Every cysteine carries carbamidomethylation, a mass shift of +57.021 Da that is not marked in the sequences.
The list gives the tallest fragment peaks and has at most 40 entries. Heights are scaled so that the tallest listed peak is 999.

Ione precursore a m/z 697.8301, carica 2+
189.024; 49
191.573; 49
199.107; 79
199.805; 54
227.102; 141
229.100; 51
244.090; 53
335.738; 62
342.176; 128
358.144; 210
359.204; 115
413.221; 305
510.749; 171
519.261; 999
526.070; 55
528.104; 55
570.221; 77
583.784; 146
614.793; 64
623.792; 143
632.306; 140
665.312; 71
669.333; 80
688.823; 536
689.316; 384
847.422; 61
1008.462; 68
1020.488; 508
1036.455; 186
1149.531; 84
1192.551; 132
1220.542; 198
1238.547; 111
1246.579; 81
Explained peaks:
| m/z | ion |
|---|---|
| 359.204 | y3 |
| 669.333 | y5 |
| 413.221 | y6++ |
| 519.261 | y8++ |
| 583.784 | y9++ |
| 632.306 | y10++ |
| 229.100 | b2 |
| 358.144 | b3 |
| 570.221 | b5 |
| 1036.455 | b8 |
| 1220.542 | b10 |
| 342.176 | y3-NH3 |
| 1020.488 | y8-NH3 |
| 510.749 | y8-NH3++ |
| 1149.531 | y9-NH3 |
| 1246.579 | y10-NH3 |
| 623.792 | y10-NH3++ |
| 1008.462 | a8 |
| 1192.551 | a10 |
| 688.823 | precursor-H2O++ |
| 689.316 | precursor-NH3++ |
| 199.107 | int(PE-CO) |
| 227.102 | int(PE) |
Suggested sequence: MPEPDRFYPSR (0.99)
PTMs: none
Elemental formula: C62H91N17O18S
Theoretical neutral mass: 1393.6449 Da
Error: +0.6 ppm
Backbone bonds with an ion: 7 of 10
Protein: Uncharacterized protein (CTHT_0032450, G0S569)
Residues: 58-68
Taxon: Chaetomium thermophilum
Neutral mass: 1393.646 Da
Residues whose order the peaks leave open: P4-D5, F7-Y8, P9-S10

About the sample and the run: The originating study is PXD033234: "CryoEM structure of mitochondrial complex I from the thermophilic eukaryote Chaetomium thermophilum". The sample was obtained from Thermochaetoides thermophila. Conditions of this sample: material: purified mitochondrial complex I. Digestion: trypsin. Mass spectrometer Orbitrap Fusion Lumos, fragmentation HCD.